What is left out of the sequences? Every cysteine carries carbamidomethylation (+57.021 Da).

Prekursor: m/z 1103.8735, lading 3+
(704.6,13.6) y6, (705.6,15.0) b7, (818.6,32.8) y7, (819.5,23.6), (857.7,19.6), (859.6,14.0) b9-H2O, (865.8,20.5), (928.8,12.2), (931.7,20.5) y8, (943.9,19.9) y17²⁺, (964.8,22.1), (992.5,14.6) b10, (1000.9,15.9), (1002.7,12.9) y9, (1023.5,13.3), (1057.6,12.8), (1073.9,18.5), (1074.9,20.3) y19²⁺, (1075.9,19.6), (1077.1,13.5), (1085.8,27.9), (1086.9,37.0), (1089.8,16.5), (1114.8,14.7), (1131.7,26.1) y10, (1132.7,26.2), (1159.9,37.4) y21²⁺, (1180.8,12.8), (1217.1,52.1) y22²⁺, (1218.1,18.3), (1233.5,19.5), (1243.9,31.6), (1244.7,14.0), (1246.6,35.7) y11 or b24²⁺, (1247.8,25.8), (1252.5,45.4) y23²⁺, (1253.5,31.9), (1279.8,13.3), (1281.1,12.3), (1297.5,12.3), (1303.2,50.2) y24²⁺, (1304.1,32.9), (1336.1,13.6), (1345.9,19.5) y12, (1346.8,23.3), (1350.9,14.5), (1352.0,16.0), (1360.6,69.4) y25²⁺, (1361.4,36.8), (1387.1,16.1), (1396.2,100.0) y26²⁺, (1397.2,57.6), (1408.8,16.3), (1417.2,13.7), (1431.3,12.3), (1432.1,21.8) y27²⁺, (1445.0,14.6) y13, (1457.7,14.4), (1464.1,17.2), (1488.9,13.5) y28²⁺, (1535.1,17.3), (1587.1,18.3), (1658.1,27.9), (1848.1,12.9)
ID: FADNAADTADIGFDAQ(+0.98)LKVVDEAINQVSSQR
Estimated confidence: 0.85
Could also be: none close
Modified residues: deamidation on Q16
Molecular formula: C141H221N39O53
Calculated mass: 3308.5797 Da
Precursor mass error: +5.7 ppm
Intensity explained: 43%
Backbone bonds with an ion: 17 of 30
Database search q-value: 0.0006
Protein: Flagellin (hag, P02968)
Residues: 202-232
Neutral mass: 3308.599 Da
Order taken from the database: F1-D3, I11-G12, F13-D14, A15-K18, V20-D21, Q26-R31

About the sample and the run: Species sampled: Bacillus subtilis subsp. subtilis str. 168. Conditions of this sample: strain: 168 trp+; material: cells (intracellular proteins); extract: Arg-C digest; method: LTQ Orbitrap Elite, CID. Fragmentation was carried out by CID. Fragments were measured at unit resolution, so match them within 0.5 m/z.